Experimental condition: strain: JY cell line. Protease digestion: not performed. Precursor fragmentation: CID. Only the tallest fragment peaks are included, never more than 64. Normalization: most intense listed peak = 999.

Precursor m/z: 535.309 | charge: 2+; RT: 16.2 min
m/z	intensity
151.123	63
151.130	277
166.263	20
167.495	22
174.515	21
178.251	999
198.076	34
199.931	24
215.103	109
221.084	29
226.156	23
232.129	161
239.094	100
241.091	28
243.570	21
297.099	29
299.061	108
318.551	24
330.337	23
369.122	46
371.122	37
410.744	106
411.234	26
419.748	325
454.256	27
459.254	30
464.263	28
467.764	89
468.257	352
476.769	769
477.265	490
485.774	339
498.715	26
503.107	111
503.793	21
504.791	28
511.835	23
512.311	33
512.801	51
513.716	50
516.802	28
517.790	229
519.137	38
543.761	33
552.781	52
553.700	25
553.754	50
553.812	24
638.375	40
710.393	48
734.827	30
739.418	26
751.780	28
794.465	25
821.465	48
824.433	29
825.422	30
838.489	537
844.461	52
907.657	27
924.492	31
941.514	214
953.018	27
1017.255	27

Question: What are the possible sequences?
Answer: KPRAGQTVNV, probability 0.99

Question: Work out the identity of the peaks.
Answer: y2-NH3 215.103, b2 226.156, y2 232.129, b8-H2O 2+ 410.744, b8-NH3 2+ 411.234, b8 2+ 419.748, b9-H2O 2+ 467.764, b9-NH3 2+ 468.257, b9 2+ 476.769, b6 638.375, b7 739.418, b8-NH3 821.465, b8 838.489, y8 844.461, y9-NH3 924.492, y9 941.514

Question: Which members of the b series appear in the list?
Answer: b2, b6, b7, b8 and b9.